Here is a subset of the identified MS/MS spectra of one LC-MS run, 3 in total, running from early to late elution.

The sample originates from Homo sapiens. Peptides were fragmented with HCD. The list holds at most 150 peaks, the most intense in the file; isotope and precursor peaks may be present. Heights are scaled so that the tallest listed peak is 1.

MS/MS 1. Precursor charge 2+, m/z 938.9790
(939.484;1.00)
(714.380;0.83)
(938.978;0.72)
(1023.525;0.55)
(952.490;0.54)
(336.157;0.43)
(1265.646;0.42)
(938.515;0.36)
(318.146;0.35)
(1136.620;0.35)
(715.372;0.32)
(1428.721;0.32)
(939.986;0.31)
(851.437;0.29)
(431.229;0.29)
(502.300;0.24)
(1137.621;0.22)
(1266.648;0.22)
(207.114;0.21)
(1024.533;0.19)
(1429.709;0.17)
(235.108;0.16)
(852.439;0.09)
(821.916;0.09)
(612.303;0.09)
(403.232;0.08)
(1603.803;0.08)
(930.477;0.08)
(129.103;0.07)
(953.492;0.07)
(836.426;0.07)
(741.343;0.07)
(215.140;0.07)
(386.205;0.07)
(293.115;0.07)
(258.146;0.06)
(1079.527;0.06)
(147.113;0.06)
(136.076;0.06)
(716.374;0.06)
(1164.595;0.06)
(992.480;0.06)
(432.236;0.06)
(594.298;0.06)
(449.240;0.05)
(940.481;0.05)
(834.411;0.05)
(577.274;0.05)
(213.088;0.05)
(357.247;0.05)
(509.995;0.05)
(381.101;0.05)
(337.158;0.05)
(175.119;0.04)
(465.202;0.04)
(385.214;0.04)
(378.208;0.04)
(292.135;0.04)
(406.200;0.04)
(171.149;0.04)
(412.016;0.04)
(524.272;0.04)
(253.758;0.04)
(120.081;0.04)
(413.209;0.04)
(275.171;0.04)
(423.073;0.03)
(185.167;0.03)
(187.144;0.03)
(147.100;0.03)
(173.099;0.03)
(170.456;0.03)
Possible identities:
* SFTLYELATHPDVQQK - confident, 99%
Intensity explained: 83%
Assignments: F immonium (120.081); y_1-H2O (129.103); Y immonium (136.076); y_1 (147.113); internal TL-CO (187.144); a_2 (207.114); internal PD (213.088); internal TL (215.140); b_2 (235.108); y_2-NH3 (258.146); y_2 (275.171); internal YE (293.115); b_3-H2O (318.146); b_3 (336.157); b_3 13C (337.158); y_3-NH3 (386.205); y_3 (403.232); internal LYE (406.200); b_4-H2O (431.229); b_4-H2O 13C (432.236); b_4 (449.240); y_4 (502.300); b_5-H2O (594.298); b_5 (612.303); y_6 (714.380); b_6 (741.343); y_14 2+ (821.916); y_7-NH3 (834.411); b_7-H2O (836.426); y_7 (851.437); y_7 13C (852.439); parent-NH3 2+ (930.477); parent 2+ (938.978); parent 2+ 13C (939.484); parent 2+ 13C2 (939.986); parent 2+ 13C3 (940.481); y_8 (952.490); y_8 13C (953.492); y_9 (1023.525); y_9 13C (1024.533); y_10 (1136.620); y_10 13C (1137.621); y_11 (1265.646); y_11 13C (1266.648); y_12 (1428.721)

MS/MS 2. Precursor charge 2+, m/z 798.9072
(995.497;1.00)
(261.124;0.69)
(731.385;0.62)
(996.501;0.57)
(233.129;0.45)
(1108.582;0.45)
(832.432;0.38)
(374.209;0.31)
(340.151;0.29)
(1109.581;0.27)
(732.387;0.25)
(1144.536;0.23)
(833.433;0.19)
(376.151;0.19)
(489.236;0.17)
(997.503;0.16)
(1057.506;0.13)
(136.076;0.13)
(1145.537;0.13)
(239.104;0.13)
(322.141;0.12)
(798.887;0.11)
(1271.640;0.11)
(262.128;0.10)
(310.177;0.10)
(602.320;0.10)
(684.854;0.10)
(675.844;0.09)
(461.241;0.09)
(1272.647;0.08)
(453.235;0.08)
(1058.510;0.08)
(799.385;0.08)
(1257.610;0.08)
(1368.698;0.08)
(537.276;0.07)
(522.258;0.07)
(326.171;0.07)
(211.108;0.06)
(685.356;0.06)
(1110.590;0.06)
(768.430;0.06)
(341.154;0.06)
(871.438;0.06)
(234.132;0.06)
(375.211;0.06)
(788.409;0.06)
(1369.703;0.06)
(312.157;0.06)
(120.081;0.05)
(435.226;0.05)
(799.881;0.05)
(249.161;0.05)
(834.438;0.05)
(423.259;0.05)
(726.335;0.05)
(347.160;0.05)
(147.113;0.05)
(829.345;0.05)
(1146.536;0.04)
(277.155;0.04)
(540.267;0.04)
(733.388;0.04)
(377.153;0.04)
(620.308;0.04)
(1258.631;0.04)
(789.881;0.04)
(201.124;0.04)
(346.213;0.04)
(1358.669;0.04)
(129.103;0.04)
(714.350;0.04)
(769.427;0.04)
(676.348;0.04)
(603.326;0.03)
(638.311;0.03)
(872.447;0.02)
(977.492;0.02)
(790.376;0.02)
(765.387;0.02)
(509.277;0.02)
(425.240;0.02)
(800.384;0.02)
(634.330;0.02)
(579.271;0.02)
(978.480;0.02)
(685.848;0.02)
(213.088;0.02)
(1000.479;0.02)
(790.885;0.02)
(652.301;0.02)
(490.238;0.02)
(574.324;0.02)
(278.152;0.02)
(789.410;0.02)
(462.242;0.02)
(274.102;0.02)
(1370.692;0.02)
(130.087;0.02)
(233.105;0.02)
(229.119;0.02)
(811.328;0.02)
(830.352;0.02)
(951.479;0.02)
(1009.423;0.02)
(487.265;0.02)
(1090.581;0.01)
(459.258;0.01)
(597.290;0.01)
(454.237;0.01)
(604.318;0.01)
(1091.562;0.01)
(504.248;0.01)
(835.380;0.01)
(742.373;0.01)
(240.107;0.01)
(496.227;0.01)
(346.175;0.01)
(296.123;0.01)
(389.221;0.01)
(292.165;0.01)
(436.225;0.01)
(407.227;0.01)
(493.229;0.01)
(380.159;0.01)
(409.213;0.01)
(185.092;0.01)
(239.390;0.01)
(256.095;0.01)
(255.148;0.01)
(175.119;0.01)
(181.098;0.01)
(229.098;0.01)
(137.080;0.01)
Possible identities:
* IDPYIYTPFGTGPR - confident, 99%
Intensity explained: 71%
Assignments: F immonium (120.081); Y immonium (136.076); Y immonium 13C (137.080); y_1 (175.119); internal DP-CO (185.092); a_2 (201.124); b_2-H2O (211.108); internal DP (213.088); b_2 (229.119); internal PY-CO (233.129); internal PY-CO 13C (234.132); internal YI-CO (249.161); y_2-NH3 (255.148); internal PY (261.124); internal PY 13C (262.128); internal YI (277.155); b_3 (326.171); internal TPF (346.175); internal PYI (374.209); internal PYI 13C (375.211); internal DPY (376.151); internal DPY 13C (377.153); a_4 (461.241); a_4 13C (462.242); y_5 (487.265); b_4 (489.236); b_4 13C (490.238); internal PYIY (537.276); a_5 (574.324); b_5 (602.320); b_5 13C (603.326); y_6 (634.330); y_12-H2O 2+ (675.844); y_12-H2O 2+ 13C (676.348); y_12 2+ (684.854); y_12 2+ 13C (685.356); y_7-NH3 (714.350); y_7 (731.385); y_7 13C (732.387); y_7 13C2 (733.388); y_13 2+ (742.373); b_6 (765.387); y_8 (832.432); y_8 13C (833.433); y_8 13C2 (834.438); y_9-H2O (977.492); y_9-NH3 (978.480); y_9 (995.497); y_9 13C (996.501); y_9 13C2 (997.503); y_10-H2O (1090.581); y_10-NH3 (1091.562); y_10 (1108.582); y_10 13C (1109.581); y_10 13C2 (1110.590); y_11 (1271.640); y_11 13C (1272.647); y_12 (1368.698); y_12 13C (1369.703)

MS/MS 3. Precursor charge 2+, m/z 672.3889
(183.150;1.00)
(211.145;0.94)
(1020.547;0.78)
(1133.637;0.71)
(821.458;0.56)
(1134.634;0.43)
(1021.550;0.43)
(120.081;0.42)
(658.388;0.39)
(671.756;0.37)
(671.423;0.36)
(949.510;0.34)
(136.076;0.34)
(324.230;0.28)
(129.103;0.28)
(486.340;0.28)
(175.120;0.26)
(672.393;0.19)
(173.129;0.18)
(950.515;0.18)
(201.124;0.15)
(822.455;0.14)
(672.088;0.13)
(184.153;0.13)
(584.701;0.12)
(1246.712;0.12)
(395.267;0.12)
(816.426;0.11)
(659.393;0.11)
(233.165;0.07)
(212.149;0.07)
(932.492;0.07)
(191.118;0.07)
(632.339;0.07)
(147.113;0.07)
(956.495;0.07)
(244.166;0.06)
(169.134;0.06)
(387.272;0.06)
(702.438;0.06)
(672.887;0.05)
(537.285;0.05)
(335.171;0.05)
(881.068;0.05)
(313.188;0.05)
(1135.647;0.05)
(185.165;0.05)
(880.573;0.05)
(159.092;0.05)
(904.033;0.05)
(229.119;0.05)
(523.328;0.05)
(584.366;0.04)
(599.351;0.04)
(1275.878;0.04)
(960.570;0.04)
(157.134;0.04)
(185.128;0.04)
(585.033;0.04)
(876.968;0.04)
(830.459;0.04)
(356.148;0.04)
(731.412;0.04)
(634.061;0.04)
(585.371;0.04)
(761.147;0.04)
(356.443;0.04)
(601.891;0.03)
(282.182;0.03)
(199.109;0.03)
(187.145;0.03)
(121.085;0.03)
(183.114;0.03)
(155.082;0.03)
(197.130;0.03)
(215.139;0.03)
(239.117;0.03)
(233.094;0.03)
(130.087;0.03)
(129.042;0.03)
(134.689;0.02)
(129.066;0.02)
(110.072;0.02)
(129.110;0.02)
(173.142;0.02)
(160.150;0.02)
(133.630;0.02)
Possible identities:
* PIIAQYGDVLVR - confident, 99%
Intensity explained: 66%
Assignments: Y immonium (136.076); internal IA-CO (157.134); y_1 (175.120); a_2 (183.150); a_2 13C (184.153); internal IA (185.128); b_2 (211.145); b_2 13C (212.149); internal IAQ (313.188); b_3 (324.230); y_3 (387.272); b_4 (395.267); y_4 (486.340); b_5 (523.328); y_6 (658.388); y_6 13C (659.393); parent 2+ (672.393); y_7 (821.458); y_7 13C (822.455); y_8-NH3 (932.492); y_8 (949.510); y_8 13C (950.515); y_9 (1020.547); y_9 13C (1021.550); y_10 (1133.637); y_10 13C (1134.634); y_11 (1246.712)